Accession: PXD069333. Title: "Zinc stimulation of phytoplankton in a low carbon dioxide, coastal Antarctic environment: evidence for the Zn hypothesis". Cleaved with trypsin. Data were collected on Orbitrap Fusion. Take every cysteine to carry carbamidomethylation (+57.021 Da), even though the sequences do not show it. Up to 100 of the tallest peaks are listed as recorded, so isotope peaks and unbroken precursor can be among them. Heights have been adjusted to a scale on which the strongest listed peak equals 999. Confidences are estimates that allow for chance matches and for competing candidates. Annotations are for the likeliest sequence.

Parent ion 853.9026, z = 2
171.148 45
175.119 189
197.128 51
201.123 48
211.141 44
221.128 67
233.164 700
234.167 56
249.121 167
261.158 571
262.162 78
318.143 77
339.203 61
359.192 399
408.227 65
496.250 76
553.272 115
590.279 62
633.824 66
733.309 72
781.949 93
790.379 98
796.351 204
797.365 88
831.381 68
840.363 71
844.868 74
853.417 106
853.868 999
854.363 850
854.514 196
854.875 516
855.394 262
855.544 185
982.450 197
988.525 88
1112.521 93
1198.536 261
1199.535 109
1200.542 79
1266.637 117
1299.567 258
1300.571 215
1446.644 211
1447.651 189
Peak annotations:
359.192 → y3+ +PDK
496.250 → y4+ +H
553.272 → y5+ +G
796.351 → y7+ +NE
982.450 → y9+ +SV
1198.536 → y11+ +SE
1299.567 → y12+ +T
1446.644 → y13+ +F
261.158 → b2+ +FL
408.227 → b3+ +F
233.164 → a2+
221.128 → int(FT-CO)
249.121 → int(FT)
234.167 → a2+ M+1
262.162 → b2+ M+1
1199.535 → y11+ M+1
1200.542 → y11+ M+2
1300.571 → y12+ M+1
1447.651 → y13+ M+1
Call: FLFTSESVNEGHPDK
P(correct): 99%
Competing matches: n/a
Modified residues: none
Calculated monoisotopic mass: 1705.7948 Da
Precursor mass error: -2.4 ppm
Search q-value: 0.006
Observed mass: 1705.791 Da
Peptide ends: one end was not made by the enzyme
Residues whose order the peaks leave open: F1-L2, S5-E6, S7-V8, N9-E10, P13-K15